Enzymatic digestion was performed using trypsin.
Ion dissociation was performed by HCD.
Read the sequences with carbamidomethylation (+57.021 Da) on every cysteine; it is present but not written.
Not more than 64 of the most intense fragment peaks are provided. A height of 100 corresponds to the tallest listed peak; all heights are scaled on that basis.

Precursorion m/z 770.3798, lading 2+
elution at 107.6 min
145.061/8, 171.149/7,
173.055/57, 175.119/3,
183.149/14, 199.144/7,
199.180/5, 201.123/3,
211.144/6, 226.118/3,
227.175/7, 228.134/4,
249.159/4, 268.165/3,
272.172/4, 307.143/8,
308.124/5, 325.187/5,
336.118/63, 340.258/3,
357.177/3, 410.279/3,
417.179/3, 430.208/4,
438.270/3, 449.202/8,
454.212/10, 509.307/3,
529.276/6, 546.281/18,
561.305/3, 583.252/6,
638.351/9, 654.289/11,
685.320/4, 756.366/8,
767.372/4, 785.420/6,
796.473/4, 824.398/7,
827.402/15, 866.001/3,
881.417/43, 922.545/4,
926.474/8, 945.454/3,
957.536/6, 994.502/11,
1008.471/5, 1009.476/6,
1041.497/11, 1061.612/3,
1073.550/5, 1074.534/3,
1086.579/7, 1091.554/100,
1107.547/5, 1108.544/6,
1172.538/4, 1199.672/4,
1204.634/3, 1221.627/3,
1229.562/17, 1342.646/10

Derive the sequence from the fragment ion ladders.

Precursor: m/z 770.3798; charge: 2+; neutral mass: 1538.745 Da.

Starting from water plus a proton (19.018), the y series reads from the C-terminus:
y2 307.143: +288.125 = a mass that would fit C(+57.02) + K
y3 454.212: +147.069 = F
y4 583.252: +129.040 = E
y5 654.289: +71.037 = A
y6 767.372: +113.083 = L/I
y7 824.398: +57.026 = G
y8 881.417: +57.019 = G
y9 994.502: +113.085 = L/I
y10 1091.554: +97.052 = P
y11 1204.634: +113.080 = L/I
What remains between the final y ion and the whole peptide (MH+)? 335.12 = an unresolved gap

Starting from a proton (1.007), the b series reads from the N-terminus:
b ion 173.055: +172.048 = a mass that would fit D + G
b ion 336.118: +163.063 = Y
b ion 449.202: +113.084 = L/I

These singly charged ions give only part of the sequence: [172.048]YLPLGGLAEF[288.125]. Each L may be isoleucine.

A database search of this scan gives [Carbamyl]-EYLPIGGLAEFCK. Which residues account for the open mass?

- [Carbamyl]-E: calculated 172.048, observed 172.048
- C[Carbamidomethyl]K: calculated 288.126, observed 288.125
Its calculated mass is 1538.744 Da, and the precursor gives 1538.745.

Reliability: secure
Assigned peaks: 145.061 = a(1), 173.055 = b(1), 183.149 = int. LP-CO, 211.144 = int. LP, 228.134 = int. IGG, 268.165 = int. PIG, 307.143 = y(2), 308.124 = a(2), 325.187 = int. PIGG, 336.118 = b(2), 438.270 = int. PIGGL, 449.202 = b(3), 454.212 = y(3), 509.307 = int. PIGGLA, 546.281 = y(10)^2, 583.252 = y(4), 654.289 = y(5), 767.372 = y(6), 824.398 = y(7), 881.417 = y(8), 994.502 = y(9), 1073.550 = y(10)-H2O, 1074.534 = y(10)-NH3, 1091.554 = y(10), 1204.634 = y(11)